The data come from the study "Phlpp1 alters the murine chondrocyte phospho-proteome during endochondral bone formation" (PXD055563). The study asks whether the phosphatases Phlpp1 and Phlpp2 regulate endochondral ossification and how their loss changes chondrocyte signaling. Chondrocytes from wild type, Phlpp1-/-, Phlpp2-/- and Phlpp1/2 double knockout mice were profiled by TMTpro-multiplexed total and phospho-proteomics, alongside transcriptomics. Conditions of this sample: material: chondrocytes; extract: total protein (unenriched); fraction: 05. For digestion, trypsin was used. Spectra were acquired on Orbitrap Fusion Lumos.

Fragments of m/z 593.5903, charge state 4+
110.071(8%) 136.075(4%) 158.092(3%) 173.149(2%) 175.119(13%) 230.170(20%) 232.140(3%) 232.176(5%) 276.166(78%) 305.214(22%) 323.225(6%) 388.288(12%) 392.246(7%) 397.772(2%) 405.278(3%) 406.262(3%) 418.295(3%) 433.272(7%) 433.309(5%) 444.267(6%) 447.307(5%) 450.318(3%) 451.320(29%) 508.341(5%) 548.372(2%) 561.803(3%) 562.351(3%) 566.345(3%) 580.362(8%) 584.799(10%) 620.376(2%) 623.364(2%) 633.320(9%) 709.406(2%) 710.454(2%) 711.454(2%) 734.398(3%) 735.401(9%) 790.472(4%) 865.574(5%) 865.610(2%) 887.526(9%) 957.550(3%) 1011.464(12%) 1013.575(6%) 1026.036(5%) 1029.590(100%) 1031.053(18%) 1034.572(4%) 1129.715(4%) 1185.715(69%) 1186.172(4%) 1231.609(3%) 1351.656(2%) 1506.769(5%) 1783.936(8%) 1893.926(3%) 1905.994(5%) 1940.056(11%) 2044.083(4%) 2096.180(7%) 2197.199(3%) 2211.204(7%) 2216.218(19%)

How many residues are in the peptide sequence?
Residues: 12.

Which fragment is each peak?
y1-NH3 = 158.092, y1 = 175.119, y2 = 276.166, cleaved tag = 305.214, a1 = 405.278, b1 = 433.272, b8^3+ = 623.364, y5 = 633.320, b2 = 865.574, parent^2+ = 1186.172, y10 = 1506.769, b10 = 2096.180

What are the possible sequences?
[+304.2071]-QK[+304.2071]PNDK[+304.2071]DELDTR
Est. probability: 99%

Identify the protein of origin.
Midasin (Mdn1, A2ANY6), residues 1430 to 1441.

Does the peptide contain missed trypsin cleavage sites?
The missed-cleavage count is 1, with no cut after K6.